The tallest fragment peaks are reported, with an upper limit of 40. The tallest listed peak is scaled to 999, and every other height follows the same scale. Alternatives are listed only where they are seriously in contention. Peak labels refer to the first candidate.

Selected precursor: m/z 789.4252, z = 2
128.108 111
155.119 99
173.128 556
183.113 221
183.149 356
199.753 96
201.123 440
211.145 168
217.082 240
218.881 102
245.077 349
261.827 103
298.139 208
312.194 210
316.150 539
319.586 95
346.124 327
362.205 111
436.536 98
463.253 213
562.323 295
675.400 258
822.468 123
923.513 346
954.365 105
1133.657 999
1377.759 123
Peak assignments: y4 = 362.205; y5 = 463.253; y6 = 562.323; y7 = 675.400; y8 = 822.468; y9 = 923.513; y11 = 1133.657; b2 = 201.123; b3 = 316.150; b2-H2O = 183.113; b3-H2O = 298.139; a2 = 173.128; int(PL-CO) = 183.149; int(PL) = 211.145; int(TD) = 217.082; int(DE) = 245.077; int(PLT) = 312.194; int(TDE) = 346.124
Peptide candidates:
  VTDEPLTFLVTASGK | 0.99
Mods: none | Theoretical neutral mass: 1576.8348 Da | Intensity explained: 86% | Protein's organism: Bacillus subtilis | Precursor neutral mass: 1576.836 Da

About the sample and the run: The sample originates from Bacillus subtilis subsp. subtilis str. 168. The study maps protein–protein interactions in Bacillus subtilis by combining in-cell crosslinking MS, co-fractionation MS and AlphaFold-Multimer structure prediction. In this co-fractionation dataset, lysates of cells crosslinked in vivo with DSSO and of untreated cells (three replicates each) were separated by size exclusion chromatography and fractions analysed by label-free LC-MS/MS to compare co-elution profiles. Conditions of this sample: strain: 168. The sample was digested using trypsin. The mass spectrometer used for acquisition was Q Exactive.